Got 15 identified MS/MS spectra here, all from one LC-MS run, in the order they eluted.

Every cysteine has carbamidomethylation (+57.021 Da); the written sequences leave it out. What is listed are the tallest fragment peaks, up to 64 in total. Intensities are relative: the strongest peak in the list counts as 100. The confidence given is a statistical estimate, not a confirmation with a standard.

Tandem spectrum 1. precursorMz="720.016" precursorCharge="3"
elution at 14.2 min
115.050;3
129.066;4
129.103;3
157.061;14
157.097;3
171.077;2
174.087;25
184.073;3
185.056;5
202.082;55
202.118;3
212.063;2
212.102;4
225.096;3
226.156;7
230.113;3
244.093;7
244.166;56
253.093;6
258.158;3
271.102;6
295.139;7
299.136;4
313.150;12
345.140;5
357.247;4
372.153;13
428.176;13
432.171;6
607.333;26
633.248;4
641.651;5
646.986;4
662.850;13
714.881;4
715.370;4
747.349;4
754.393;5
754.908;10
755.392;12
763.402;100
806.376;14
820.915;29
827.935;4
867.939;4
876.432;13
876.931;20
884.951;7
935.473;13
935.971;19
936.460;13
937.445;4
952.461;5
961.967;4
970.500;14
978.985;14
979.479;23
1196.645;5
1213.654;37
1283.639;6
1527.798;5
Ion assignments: 129.103 [y1-H2O+], 174.087 [a2+], 184.073 [b2-H2O+], 185.056 [b2-NH3+], 202.082 [b2+], 202.118 [internal TQ-CO], 212.102 [internal PN], 226.156 [y2-H2O+], 230.113 [internal TQ], 244.093 [internal QD], 244.166 [y2+], 271.102 [b3-H2O+], 295.139 [internal PSQ-H2O], 299.136 [internal PNS], 313.150 [internal PSQ], 345.140 [internal TQD], 357.247 [y3+], 372.153 [b4-H2O+], 428.176 [internal QDPS], 432.171 [internal STQD], 607.333 [y11++], 633.248 [b6+], 662.850 [y12-NH3++], 714.881 [y13++], 754.393 [y14-H2O++], 763.402 [y14++], 820.915 [y15++], 876.432 [y16-NH3++], 876.931 [y16-NH3++ isotope], 884.951 [y16++], 935.473 [y17++], 935.971 [y17++ isotope], 978.985 [y18++], 979.479 [y18++ isotope], 1213.654 [y11+]
Assignment: NSSTQDPSQPNSTKNQSLPK (good, 90%)
Cleavages seen: 9 of 19; Measured neutral mass: 2157.026 Da; Residues the ladder does not order: N1-S2, S8-Q9, P10-S17, P19-K20

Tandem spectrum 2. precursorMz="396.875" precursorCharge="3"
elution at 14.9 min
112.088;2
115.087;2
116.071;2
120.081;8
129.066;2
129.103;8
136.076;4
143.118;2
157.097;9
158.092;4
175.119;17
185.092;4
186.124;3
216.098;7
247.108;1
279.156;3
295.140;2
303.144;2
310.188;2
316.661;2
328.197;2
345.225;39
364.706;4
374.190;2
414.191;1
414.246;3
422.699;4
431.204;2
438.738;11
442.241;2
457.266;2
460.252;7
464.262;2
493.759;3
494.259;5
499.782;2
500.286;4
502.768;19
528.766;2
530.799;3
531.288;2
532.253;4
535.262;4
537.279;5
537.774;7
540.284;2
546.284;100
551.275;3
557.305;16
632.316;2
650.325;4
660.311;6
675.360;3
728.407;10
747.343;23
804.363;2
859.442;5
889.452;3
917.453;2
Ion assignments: 112.088 [imm R-NH3], 136.076 [imm Y], 157.097 [a2+], 158.092 [y1-NH3+], 175.119 [y1+], 185.092 [b2+], 216.098 [internal SQ], 279.156 [y5++], 295.140 [b3-H2O+], 316.661 [b5++], 328.197 [y3-NH3+], 345.225 [y3+], 414.191 [b7-NH3++], 422.699 [b7++], 438.738 [y7++], 442.241 [y4-H2O+], 460.252 [y4+], 493.759 [y8-H2O++], 494.259 [y8-NH3++], 502.768 [y8++], 532.253 [internal YRPD], 535.262 [internal SQYR], 537.279 [y9-H2O++], 537.774 [y9-NH3++], 540.284 [y5-NH3+], 546.284 [y9++], 557.305 [y5+], 632.316 [b5+], 859.442 [y7-NH3+]
Assignment: PSQYRPDGLR (firm, 99%)
Cleavages seen: 7 of 9; Measured neutral mass: 1187.603 Da; Residues the ladder does not order: Y4-R5, G8-L9

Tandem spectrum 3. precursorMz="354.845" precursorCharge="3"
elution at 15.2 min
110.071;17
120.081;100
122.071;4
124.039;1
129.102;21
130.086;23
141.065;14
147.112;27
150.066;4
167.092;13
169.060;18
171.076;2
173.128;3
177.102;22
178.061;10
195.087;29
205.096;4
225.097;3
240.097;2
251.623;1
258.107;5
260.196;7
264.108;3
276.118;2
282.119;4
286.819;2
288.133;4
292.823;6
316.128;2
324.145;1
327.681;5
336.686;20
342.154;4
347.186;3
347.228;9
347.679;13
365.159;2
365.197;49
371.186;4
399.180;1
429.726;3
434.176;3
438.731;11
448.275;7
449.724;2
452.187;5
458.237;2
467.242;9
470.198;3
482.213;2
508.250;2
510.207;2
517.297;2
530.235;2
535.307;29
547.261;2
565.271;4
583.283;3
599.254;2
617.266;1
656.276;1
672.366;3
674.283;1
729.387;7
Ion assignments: 110.071 [imm H], 120.081 [imm F], 129.102 [y1-H2O+], 130.086 [y1-NH3+], 147.112 [y1+], 167.092 [internal GH-CO], 169.060 [b2-H2O+], 177.102 [internal GF-CO], 195.087 [internal GH], 205.096 [internal GF], 225.097 [internal HS], 258.107 [internal STS-H2O], 260.196 [y2+], 264.108 [internal GHS-H2O], 276.118 [internal STS], 282.119 [internal GHS], 292.823 [y8+++], 316.128 [b3-H2O+], 327.681 [y6-H2O++], 336.686 [y6++], 342.154 [internal FGH], 347.228 [y3+], 365.197 [y7++], 429.726 [y8-H2O++], 438.731 [y8++], 448.275 [y4+], 458.237 [y9-H2O++], 467.242 [y9++], 510.207 [b5-H2O+], 517.297 [y5-H2O+], 535.307 [y5+], 672.366 [y6+], 729.387 [y7+]
Assignment: EGFGHSTSLK (firm, 99%)
Cleavages seen: 9 of 9; Measured neutral mass: 1061.513 Da; Residues the ladder does not order: none

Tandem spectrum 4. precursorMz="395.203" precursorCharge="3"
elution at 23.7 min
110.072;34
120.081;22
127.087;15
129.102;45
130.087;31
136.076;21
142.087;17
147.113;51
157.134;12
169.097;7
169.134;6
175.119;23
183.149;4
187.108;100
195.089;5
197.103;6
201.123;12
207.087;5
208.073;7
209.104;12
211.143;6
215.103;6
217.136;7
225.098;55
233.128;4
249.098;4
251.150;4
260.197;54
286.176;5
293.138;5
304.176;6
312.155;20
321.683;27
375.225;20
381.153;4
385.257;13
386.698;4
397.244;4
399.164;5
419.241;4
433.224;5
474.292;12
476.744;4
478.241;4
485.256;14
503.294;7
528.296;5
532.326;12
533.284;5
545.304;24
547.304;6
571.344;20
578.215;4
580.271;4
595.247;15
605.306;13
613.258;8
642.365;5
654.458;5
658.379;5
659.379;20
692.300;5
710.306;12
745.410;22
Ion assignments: 110.072 [imm H], 129.102 [y1-H2O+], 130.087 [y1-NH3+], 147.113 [y1+], 187.108 [a2+], 197.103 [internal SH-CO], 207.087 [internal SH-H2O], 215.103 [b2+], 225.098 [internal SH], 260.197 [y2+], 286.176 [y5++], 312.155 [internal PVD], 375.225 [y3+], 399.164 [internal SHSS], 433.224 [y8-NH3++], 474.292 [y4+], 476.744 [y9-NH3++], 485.256 [y9++], 571.344 [y5+], 595.247 [b6-H2O+], 613.258 [b6+], 658.379 [y6+], 692.300 [b7-H2O+], 710.306 [b7+], 745.410 [y7+]
Assignment: DVSHSSPVDLK (firm, 99%)
Cleavages seen: 8 of 10; Measured neutral mass: 1182.587 Da; Residues the ladder does not order: D1-V2, S3-H4

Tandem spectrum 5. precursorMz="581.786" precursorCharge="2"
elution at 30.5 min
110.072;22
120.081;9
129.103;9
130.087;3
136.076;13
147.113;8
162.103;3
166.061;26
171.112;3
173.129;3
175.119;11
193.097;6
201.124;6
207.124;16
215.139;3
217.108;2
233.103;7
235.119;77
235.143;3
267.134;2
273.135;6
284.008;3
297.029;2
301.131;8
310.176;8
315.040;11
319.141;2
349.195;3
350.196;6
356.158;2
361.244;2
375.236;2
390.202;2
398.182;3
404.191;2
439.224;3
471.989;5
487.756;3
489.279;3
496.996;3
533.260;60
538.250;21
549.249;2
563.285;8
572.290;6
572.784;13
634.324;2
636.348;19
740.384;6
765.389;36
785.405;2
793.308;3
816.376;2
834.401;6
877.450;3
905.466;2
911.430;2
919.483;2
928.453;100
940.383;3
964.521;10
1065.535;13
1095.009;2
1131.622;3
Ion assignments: 110.072 [imm H], 120.081 [imm F], 136.076 [imm Y], 173.129 [internal LS-CO], 175.119 [y1+], 201.124 [internal LS], 207.124 [a2+], 217.108 [b2-H2O+], 235.119 [b2+], 273.135 [internal HY-CO], 301.131 [internal HY], 375.236 [y3+], 398.182 [b3+], 489.279 [y4+], 533.260 [y8++], 572.784 [parent-H2O++], 636.348 [y5+], 765.389 [y6+], 911.430 [y7-NH3+], 928.453 [y7+]
Assignment: PHYEFNLSR (firm, 99%)
Cleavages seen: 7 of 8; Measured neutral mass: 1161.557 Da; Residues the ladder does not order: L7-S8

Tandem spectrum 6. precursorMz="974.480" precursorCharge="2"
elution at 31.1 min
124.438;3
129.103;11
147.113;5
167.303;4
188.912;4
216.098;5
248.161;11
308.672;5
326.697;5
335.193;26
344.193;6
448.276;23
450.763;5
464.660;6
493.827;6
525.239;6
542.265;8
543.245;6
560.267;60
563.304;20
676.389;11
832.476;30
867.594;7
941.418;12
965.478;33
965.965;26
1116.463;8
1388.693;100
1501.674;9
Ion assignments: 129.103 [y1-H2O+], 147.113 [y1+], 216.098 [internal SQ], 248.161 [y2+], 335.193 [y3+], 344.193 [b3+], 448.276 [y4+], 543.245 [b5-NH3+], 560.267 [b5+], 563.304 [y5+], 676.389 [y6+], 832.476 [y8+], 965.478 [parent-H2O++], 965.965 [parent-NH3++], 1388.693 [y13+]
Assignment: KSQSEPSEQDGVLDLSTK (firm, 99%)
Cleavages seen: 9 of 17; Measured neutral mass: 1946.945 Da; Residues the ladder does not order: K1-Q3, S4-E5, P6-D10, G11-V12

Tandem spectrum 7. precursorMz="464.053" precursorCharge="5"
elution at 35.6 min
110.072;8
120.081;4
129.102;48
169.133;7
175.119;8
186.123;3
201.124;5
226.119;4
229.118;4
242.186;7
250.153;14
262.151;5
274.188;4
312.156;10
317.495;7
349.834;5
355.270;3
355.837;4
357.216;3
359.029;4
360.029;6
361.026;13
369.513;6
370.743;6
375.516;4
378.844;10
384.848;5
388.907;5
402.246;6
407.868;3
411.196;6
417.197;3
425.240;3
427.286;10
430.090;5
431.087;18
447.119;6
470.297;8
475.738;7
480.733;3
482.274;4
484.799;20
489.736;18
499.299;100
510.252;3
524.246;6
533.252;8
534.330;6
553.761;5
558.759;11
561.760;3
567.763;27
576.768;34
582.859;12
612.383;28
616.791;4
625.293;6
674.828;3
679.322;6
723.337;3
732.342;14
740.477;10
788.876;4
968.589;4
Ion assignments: 110.072 [imm H], 175.119 [y1+], 186.123 [internal GK], 201.124 [internal DL-CO], 226.119 [internal PQ], 229.118 [internal DL], 242.186 [internal LK], 250.153 [y4++], 274.188 [y2+], 312.156 [internal PVD], 355.270 [internal LKI], 355.837 [b10+++], 357.216 [internal DLK], 370.743 [y6++], 384.848 [b11+++], 388.907 [y10+++], 402.246 [y3+], 411.196 [internal VSHS], 417.197 [b12+++], 425.240 [internal PVDL], 427.286 [y7++], 470.297 [internal DLKI], 480.733 [b9-H2O++], 482.274 [y4-NH3+], 484.799 [y8++], 489.736 [b9++], 499.299 [y4+], 524.246 [b10-H2O++], 533.252 [b10++], 534.330 [y9++], 567.763 [b11-H2O++], 576.768 [b11++], 582.859 [y10++], 612.383 [y5+], 625.293 [b12++], 674.828 [b13++], 723.337 [b14-H2O++], 732.342 [b14++], 740.477 [y6+], 968.589 [y8+]
Assignment: [-17.0265]-QDGKKDVSHSSPVDLKIPQVR (firm, 99%)
Cleavages seen: 12 of 20; Measured neutral mass: 2315.229 Da; Residues the ladder does not order: Q1-H9

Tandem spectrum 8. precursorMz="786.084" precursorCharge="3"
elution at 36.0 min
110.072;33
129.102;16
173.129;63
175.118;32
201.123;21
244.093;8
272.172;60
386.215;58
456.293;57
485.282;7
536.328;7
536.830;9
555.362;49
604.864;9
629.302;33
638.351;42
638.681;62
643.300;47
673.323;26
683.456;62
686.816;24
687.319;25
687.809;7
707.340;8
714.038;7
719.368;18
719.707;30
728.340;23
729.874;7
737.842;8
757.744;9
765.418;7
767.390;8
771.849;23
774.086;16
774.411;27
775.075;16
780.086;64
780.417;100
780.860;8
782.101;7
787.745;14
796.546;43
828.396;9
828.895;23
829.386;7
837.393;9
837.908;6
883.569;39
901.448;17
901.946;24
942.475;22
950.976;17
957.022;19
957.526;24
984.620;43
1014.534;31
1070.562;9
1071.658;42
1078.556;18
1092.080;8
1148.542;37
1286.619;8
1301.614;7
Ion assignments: 110.072 [imm H], 173.129 [a2+], 175.118 [y1+], 201.123 [b2+], 244.093 [internal QD], 456.293 [y4+], 536.328 [y10++], 536.830 [y10++ isotope], 555.362 [y5+], 604.864 [y11++], 643.300 [b12++], 683.456 [y6+], 686.816 [b13++], 687.319 [b13++ isotope], 728.340 [b14-H2O++], 771.849 [b15-H2O++], 780.086 [parent-H2O+++], 780.417 [parent-NH3+++], 780.860 [b15++], 796.546 [y7+], 828.396 [b16-H2O++], 828.895 [b16-NH3++], 837.393 [b16++], 883.569 [y8+], 901.448 [b17++], 901.946 [b17++ isotope], 942.475 [b18-NH3++], 950.976 [b18++], 957.022 [y18++], 957.526 [y18++ isotope], 984.620 [y9+], 1014.534 [y19++], 1071.658 [y10+], 1078.556 [y20++], 1148.542 [b11+]
Assignment: SLQDGTREGFGHSTSLKVPLAR (firm, 99%)
Cleavages seen: 12 of 21; Measured neutral mass: 2355.230 Da; Residues the ladder does not order: S1-L2, G5-G11, P19-A21

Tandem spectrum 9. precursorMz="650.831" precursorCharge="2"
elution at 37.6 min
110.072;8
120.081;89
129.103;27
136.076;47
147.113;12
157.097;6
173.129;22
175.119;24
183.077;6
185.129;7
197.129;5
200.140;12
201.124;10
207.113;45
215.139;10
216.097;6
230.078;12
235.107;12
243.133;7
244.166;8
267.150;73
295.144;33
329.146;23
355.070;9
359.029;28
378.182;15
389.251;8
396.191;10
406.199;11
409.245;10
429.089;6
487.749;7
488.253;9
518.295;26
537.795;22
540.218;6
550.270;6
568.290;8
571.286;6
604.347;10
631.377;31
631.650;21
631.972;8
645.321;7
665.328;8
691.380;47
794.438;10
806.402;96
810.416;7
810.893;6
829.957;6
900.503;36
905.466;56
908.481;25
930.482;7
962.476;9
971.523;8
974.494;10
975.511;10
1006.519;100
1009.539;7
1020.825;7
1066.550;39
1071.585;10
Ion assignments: 120.081 [imm F], 173.129 [internal TV-CO], 175.119 [y1+], 185.129 [internal AI], 201.124 [internal TV], 267.150 [a2+], 295.144 [b2+], 378.182 [b3-H2O+], 396.191 [b3+], 568.290 [y11-H2O++], 604.347 [y6+], 691.380 [y7+], 806.402 [y8+], 905.466 [y9+], 1006.519 [y10+]
Assignment: FFTVDSSTGAIR (firm, 99%)
Cleavages seen: 6 of 11; Measured neutral mass: 1299.647 Da; Residues the ladder does not order: S7-I11

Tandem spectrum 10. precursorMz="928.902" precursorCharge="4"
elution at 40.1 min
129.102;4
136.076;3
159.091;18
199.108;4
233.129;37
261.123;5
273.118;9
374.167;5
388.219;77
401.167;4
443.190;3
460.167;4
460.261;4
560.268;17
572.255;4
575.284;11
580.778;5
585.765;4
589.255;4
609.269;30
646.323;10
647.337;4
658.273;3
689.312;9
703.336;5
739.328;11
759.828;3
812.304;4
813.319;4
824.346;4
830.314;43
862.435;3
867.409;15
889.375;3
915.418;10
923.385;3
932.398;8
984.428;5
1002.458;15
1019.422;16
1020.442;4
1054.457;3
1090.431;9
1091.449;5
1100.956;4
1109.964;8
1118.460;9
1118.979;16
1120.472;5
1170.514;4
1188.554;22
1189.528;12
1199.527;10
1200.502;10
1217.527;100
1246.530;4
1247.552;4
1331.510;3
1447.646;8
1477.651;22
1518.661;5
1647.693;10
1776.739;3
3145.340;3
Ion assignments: 129.102 [y1-H2O+], 136.076 [imm Y], 159.091 [imm W], 199.108 [b2-NH3+], 233.129 [internal PY-CO], 261.123 [internal PY], 273.118 [internal SGQ], 374.167 [internal TSGQ], 388.219 [y4+], 401.167 [internal PTSD], 460.167 [internal SDQE], 460.261 [b4+], 560.268 [y6+], 575.284 [b5+], 585.765 [b11-H2O++], 609.269 [y12++], 646.323 [b6+], 658.273 [b13-NH3++], 689.312 [y7+], 703.336 [b7+], 739.328 [y14++], 759.828 [b15++], 824.346 [b16++], 915.418 [b9+], 923.385 [b18-NH3++], 932.398 [y9+], 984.428 [b10-H2O+], 1002.458 [b10+], 1019.422 [y10+], 1054.457 [b21++], 1109.964 [b22-NH3++], 1118.460 [b22++], 1120.472 [y11+], 1170.514 [b11-H2O+], 1188.554 [b11+], 1199.527 [y12-H2O+], 1200.502 [y12-NH3+], 1217.527 [y12+], 1477.651 [y14+], 1518.661 [b15+], 1647.693 [b16+]
Assignment: KSMLDAGPDSWGSDAEQSTSGQPYPTSDQEGDPGSK (firm, 99%)
Cleavages seen: 18 of 35; Measured neutral mass: 3711.579 Da; Residues the ladder does not order: K1-L4, P8-D9, G12-A15, Q17-G21, P23-Y24, D28-Q29, G31-D32, P33-K36

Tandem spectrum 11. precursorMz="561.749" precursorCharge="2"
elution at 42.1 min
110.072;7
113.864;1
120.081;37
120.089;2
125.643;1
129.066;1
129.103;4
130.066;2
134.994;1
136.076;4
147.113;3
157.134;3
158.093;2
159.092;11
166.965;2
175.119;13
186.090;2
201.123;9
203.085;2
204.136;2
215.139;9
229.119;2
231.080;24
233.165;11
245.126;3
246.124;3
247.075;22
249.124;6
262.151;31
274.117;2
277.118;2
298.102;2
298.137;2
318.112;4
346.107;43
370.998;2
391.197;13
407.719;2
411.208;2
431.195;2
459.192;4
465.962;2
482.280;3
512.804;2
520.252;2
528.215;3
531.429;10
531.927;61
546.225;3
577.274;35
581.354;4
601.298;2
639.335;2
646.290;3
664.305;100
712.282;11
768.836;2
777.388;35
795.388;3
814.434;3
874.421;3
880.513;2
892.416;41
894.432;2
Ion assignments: 158.093 [y1-NH3+], 159.092 [imm W], 175.119 [y1+], 201.123 [internal LS], 203.085 [a2+], 229.119 [internal DL], 231.080 [b2+], 245.126 [y2-NH3+], 246.124 [internal SW-CO], 247.075 [internal MD], 262.151 [y2+], 274.117 [internal SW], 318.112 [a3+], 346.107 [b3+], 391.197 [y3+], 431.195 [a4+], 459.192 [b4+], 528.215 [b5-H2O+], 546.225 [b5+], 577.274 [y4+], 646.290 [y5-H2O+], 664.305 [y5+], 777.388 [y6+], 892.416 [y7+]
Assignment: [+42.0106]-GMDLSWESR (firm, 99%)
Cleavages seen: 7 of 8; Measured neutral mass: 1121.483 Da; Residues the ladder does not order: G1-M2

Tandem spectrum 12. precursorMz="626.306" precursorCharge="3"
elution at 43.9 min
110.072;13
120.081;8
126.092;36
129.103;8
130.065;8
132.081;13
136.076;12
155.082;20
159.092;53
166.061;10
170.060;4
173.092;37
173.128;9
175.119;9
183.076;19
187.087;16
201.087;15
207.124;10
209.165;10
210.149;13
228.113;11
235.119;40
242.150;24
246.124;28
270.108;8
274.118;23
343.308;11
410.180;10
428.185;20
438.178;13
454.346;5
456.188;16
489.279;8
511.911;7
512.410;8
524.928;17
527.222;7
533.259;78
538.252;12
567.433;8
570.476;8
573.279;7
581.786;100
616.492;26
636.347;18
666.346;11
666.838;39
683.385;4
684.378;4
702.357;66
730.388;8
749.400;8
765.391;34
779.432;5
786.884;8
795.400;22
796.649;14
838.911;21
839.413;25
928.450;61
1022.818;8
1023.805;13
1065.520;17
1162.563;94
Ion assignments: 110.072 [imm H], 120.081 [imm F], 126.092 [imm K(ac)-NH3], 136.076 [imm Y], 159.092 [imm W], 173.092 [a2+], 175.119 [y1+], 183.076 [b2-H2O+], 201.087 [b2+], 207.124 [internal PH-CO], 235.119 [internal PH], 242.150 [internal AK[+42.0106]], 246.124 [internal SW-CO], 270.108 [b3-H2O+], 274.118 [internal SW], 456.188 [b4-H2O+], 489.279 [y4+], 527.222 [b5-H2O+], 533.259 [y8++], 581.786 [y9++], 636.347 [y5+], 666.838 [y10++], 702.357 [y11++], 765.391 [y6+], 786.884 [y12-NH3++], 795.400 [y12++], 838.911 [y13++], 839.413 [y13++ isotope], 928.450 [y7+], 1065.520 [y8+], 1162.563 [y9+]
Assignment: EASWAK[+42.0106]PHYEFNLSR (firm, 99%)
Cleavages seen: 11 of 14; Measured neutral mass: 1875.896 Da; Residues the ladder does not order: E1-A2, N12-S14

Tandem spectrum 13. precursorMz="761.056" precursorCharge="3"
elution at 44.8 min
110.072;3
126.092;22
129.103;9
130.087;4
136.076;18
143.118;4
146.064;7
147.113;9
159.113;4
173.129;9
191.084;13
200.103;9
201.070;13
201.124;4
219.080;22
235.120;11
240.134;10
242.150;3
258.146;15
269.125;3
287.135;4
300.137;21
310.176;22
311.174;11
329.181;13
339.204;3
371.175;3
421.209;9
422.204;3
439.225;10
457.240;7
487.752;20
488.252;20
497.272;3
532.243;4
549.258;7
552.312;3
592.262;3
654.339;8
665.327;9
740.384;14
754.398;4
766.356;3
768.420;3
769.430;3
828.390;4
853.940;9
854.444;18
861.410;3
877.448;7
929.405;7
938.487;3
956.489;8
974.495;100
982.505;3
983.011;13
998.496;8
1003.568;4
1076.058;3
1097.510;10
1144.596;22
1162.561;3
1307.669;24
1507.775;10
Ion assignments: 110.072 [imm H], 126.092 [imm K(ac)-NH3], 129.103 [y1-H2O+], 130.087 [y1-NH3+], 136.076 [imm Y], 143.118 [imm K(ac)], 147.113 [y1+], 173.129 [internal SI-CO], 191.084 [a2+], 200.103 [internal AQ], 201.070 [b2-H2O+], 201.124 [internal SI], 219.080 [b2+], 235.120 [internal PH], 240.134 [internal SK[+42.0106]-H2O], 242.150 [internal K[+42.0106]A], 258.146 [internal SK[+42.0106]], 269.125 [internal AQS-H2O], 287.135 [internal AQS], 300.137 [b3-H2O+], 310.176 [y2+], 311.174 [internal SK[+42.0106]A-H2O], 329.181 [internal SK[+42.0106]A], 421.209 [y3-H2O+], 422.204 [b8-H2O++], 439.225 [y3+], 457.240 [internal SK[+42.0106]AQ], 487.752 [b9++], 488.252 [b9++ isotope], 552.312 [y4+], 654.339 [b12++], 665.327 [internal PHSTLE], 740.384 [y6+], 754.398 [y13++], 853.940 [y15++], 861.410 [b8+], 877.448 [y7+], 956.489 [b9-H2O+], 974.495 [b9+], 982.505 [y17++], 1144.596 [y10+], 1307.669 [b12+], 1507.775 [y13+]
Assignment: MSVSK[+42.0106]AQSIYGIPHSTLEYK (good, 90%); or [+42.0106]-MSVSKAQSIYGIPHSTLEYK (speculative, 5%)
The site of the modification is ambiguous.
Cleavages seen: 14 of 19; Measured neutral mass: 2280.146 Da; Residues the ladder does not order: M1-S2, S4-K5, A6-Q7, G11-I12, S15-T16

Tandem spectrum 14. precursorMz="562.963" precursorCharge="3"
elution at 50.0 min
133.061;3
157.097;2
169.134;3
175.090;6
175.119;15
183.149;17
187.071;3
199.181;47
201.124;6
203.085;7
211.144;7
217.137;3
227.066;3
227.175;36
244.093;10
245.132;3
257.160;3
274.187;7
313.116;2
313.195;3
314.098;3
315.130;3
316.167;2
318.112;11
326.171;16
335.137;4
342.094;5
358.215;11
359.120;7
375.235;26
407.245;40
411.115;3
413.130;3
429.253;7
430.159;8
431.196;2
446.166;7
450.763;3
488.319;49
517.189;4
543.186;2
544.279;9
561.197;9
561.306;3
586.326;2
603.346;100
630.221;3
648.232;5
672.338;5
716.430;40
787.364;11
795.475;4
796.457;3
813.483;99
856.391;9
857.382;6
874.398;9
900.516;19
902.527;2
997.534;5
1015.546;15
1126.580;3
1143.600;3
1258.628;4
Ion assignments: 175.090 [internal MA-CO], 175.119 [y1+], 183.149 [internal PL-CO], 187.071 [internal AD], 199.181 [a2+], 201.124 [internal TV], 203.085 [internal MA], 211.144 [internal PL], 217.137 [internal LM-CO], 227.175 [b2+], 244.093 [internal DQ], 245.132 [internal LM], 257.160 [y2-NH3+], 274.187 [y2+], 315.130 [internal ADQ], 316.167 [internal LMA], 318.112 [internal MAD], 326.171 [internal PLD], 358.215 [b3+], 359.120 [internal DQD], 375.235 [y3+], 407.245 [y7++], 429.253 [b4+], 430.159 [internal ADQD], 431.196 [internal LMAD], 450.763 [y8++], 488.319 [y4+], 544.279 [b5+], 603.346 [y5+], 672.338 [b6+], 716.430 [y6+], 787.364 [b7+], 795.475 [y7-H2O+], 796.457 [y7-NH3+], 813.483 [y7+], 856.391 [b8-H2O+], 874.398 [b8+], 900.516 [y8+], 997.534 [y9-H2O+], 1015.546 [y9+], 1126.580 [y10-NH3+], 1143.600 [y10+], 1258.628 [y11+]
Assignment: LLMADQDSPLDLTVR (firm, 99%)
Cleavages seen: 13 of 14; Measured neutral mass: 1685.867 Da; Residues the ladder does not order: none

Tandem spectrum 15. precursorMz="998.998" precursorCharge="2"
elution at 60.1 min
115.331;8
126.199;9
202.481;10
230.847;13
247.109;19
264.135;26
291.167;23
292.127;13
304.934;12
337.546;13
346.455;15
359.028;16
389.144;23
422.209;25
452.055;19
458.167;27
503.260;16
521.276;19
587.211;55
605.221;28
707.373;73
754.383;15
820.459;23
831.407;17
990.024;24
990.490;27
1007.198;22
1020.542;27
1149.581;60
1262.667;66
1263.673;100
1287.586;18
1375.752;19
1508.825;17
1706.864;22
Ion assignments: 264.135 [a2+], 291.167 [y3+], 292.127 [b2+], 389.144 [b3-NH3+], 422.209 [y4+], 503.260 [y5-H2O+], 521.276 [y5+], 605.221 [b5-NH3+], 707.373 [y7+], 820.459 [y8+], 990.490 [parent-NH3++], 1020.542 [y10+], 1149.581 [y11+], 1262.667 [y12+], 1263.673 [y12+ isotope], 1375.752 [y13+]
Assignment: QYNSEILEEAISVVMSGK (firm, 99%)
Cleavages seen: 10 of 17; Measured neutral mass: 1995.981 Da; Residues the ladder does not order: Q1-Y2, N3-E5, E9-A10, S12-V13, S16-K18

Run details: Sample species: Homo sapiens. Cleavage enzyme: trypsin. The fragmentation method was HCD.